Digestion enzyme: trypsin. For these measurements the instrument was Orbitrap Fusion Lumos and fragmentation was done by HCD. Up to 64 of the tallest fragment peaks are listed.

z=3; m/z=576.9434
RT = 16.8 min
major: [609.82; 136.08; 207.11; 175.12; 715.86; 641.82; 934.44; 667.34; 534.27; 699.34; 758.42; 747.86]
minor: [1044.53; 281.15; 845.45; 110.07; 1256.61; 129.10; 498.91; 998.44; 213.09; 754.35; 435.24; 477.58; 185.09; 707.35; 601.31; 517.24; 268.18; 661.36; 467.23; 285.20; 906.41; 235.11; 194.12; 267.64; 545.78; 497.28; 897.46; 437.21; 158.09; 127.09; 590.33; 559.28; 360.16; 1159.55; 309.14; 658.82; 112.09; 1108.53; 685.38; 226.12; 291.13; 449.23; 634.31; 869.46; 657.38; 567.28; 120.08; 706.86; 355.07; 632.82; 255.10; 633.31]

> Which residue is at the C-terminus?
R, arginine.

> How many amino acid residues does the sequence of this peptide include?
Number of residues: 14.

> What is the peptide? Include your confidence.
AYPDKRPM(ox)GYPFDR 99%

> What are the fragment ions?
y1 (175.12), y3 (437.21), y4 (534.27), y4++ (267.64), y6 (754.35), y8 (998.44), y10++ (641.82), y11++ (699.34), y12++ (747.86), y12+++ (498.91), b2 (235.11), y1-NH3 (158.09), y4-NH3 (517.24), y8-CH4SO (934.44), y10-CH4SO++ (609.82), y10-H2O++ (632.82), y10-NH3++ (633.31), y11-CH4SO++ (667.34), y12-CH4SO++ (715.86), a2 (207.11), PD-CO internal (185.09), PD internal (213.09), KR internal (285.20), PFD internal (360.16), PDKR internal (497.28), immonium R-NH3 (112.09), immonium F (120.08), immonium Y (136.08)